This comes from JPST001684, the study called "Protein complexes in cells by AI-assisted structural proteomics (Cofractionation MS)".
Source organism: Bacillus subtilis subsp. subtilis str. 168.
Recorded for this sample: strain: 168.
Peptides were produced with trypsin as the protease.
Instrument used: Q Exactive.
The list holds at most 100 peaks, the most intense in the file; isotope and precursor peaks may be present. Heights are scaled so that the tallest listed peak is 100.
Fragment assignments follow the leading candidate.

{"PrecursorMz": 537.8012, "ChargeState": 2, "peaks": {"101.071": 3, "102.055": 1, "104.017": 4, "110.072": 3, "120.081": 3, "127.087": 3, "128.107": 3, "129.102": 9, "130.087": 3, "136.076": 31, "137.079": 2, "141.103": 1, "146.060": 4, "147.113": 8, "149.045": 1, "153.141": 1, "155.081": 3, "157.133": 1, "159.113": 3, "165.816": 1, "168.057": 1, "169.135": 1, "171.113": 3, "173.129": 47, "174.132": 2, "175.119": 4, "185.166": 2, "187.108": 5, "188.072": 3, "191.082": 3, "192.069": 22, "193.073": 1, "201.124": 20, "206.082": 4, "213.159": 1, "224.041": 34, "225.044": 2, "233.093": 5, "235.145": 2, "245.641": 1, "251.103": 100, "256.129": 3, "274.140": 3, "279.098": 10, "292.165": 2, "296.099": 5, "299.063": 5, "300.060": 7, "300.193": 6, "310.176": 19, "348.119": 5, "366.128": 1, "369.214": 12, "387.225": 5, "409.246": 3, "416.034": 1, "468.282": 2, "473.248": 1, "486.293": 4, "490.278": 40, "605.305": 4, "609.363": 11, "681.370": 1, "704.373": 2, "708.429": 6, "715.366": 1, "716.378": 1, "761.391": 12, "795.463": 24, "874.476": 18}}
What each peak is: 175.119 y1, 490.278 y4, 605.305 y5, 704.373 y6, 761.391 y7, 874.476 y8, 201.124 b2, 473.248 y4-NH3, 173.129 a2, 120.081 imm. F, 174.132 a2 isotope
Best candidate: TVLGVDPAFR
Certainty: almost certain
Chemical formula: C49H79N13O14
Intensity explained: 27%
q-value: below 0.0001
Protein: Uncharacterized protein YdcI (ydcI, O31489)
Position in protein: 322-331
Taxon: Bacillus subtilis
Measured neutral mass: 1073.588 Da